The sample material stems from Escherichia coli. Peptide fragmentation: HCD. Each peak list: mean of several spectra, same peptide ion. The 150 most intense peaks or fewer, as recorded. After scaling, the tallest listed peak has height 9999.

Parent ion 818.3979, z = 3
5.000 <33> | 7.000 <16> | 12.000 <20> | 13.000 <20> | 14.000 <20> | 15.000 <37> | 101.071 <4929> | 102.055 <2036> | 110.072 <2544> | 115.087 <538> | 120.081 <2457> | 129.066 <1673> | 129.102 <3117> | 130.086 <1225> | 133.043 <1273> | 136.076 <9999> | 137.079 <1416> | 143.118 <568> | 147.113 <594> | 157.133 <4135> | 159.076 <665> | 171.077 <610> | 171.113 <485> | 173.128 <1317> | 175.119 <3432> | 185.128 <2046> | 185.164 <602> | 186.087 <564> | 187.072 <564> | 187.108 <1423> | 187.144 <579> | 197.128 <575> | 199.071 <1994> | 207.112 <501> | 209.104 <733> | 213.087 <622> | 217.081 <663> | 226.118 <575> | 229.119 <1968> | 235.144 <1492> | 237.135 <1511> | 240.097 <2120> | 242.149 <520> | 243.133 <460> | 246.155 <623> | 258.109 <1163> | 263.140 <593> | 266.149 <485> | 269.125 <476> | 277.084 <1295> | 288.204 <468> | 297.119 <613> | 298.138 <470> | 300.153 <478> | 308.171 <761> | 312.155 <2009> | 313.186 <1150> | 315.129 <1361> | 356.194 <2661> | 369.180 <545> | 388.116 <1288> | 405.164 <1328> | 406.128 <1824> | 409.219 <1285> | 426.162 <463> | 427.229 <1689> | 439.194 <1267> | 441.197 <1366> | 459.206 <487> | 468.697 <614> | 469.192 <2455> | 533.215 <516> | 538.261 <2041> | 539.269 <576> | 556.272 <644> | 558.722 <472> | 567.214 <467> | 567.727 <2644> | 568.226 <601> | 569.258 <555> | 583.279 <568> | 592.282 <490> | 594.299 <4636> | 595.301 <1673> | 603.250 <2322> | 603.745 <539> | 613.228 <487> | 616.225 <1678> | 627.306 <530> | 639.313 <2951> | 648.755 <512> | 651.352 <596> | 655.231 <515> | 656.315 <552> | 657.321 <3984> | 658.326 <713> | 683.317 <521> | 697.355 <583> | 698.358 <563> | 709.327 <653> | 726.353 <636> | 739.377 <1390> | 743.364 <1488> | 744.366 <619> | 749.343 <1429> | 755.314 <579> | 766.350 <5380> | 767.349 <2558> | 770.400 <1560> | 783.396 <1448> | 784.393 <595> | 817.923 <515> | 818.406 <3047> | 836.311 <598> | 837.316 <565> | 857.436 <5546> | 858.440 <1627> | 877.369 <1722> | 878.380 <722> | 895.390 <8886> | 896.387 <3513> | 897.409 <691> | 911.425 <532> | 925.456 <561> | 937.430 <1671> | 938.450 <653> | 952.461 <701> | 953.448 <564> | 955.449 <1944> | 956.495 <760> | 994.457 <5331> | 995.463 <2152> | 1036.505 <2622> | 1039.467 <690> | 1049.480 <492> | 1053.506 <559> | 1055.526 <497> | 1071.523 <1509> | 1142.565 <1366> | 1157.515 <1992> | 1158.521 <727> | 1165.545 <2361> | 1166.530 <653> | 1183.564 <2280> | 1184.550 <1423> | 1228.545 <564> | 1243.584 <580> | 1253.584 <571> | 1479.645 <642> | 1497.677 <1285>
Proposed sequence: ESLEQRPDVEQADVSITEAHVT [very strong, 99%]
PTMs: none
Chemical formula: C102H165N29O41
Share of listed intensity explained: 37%
Bond coverage: 14 of 21
Species: Escherichia coli
Order not shown by the fragments: E1-S2, L3-E4, Q5-R6, P7-D8, V9-E10, H20-T22
Ions assigned: [(356.194, "y3"), (427.229, "y4"), (556.272, "y5"), (657.321, "y6"), (770.400, "y7"), (857.436, "y8"), (956.495, "y9"), (1071.523, "y10"), (1142.565, "y11"), (217.081, "b2"), (459.206, "b4"), (743.364, "b6"), (955.449, "b8"), (1183.564, "b10"), (592.282, "b10++"), (656.315, "b11++"), (1497.677, "b13"), (749.343, "b13++"), (1049.480, "b19++"), (409.219, "y4-H2O"), (538.261, "y5-H2O"), (639.313, "y6-H2O"), (1053.506, "y10-H2O"), (1253.584, "y12-NH3"), (627.306, "y12-NH3++"), (925.456, "y17-NH3++"), (199.071, "b2-H2O"), (312.155, "b3-H2O"), (441.197, "b4-H2O"), (569.258, "b5-H2O"), (726.353, "b6-NH3"), (937.430, "b8-H2O"), (1036.505, "b9-H2O"), (1165.545, "b10-H2O"), (1166.530, "b10-NH3"), (583.279, "b10-H2O++"), (683.317, "b12-NH3++"), (1479.645, "b13-H2O"), (102.055, "a1"), (818.406, "prec+++"), (308.171, "int AHV"), (315.129, "int QAD"), (439.194, "int TEAH"), (101.071, "immonium Q"), (110.072, "immonium H"), (539.269, "y5-H2O iso1"), (658.326, "y6 iso1"), (744.366, "b6 iso1"), (858.440, "y8 iso1"), (1184.550, "b10 iso1")]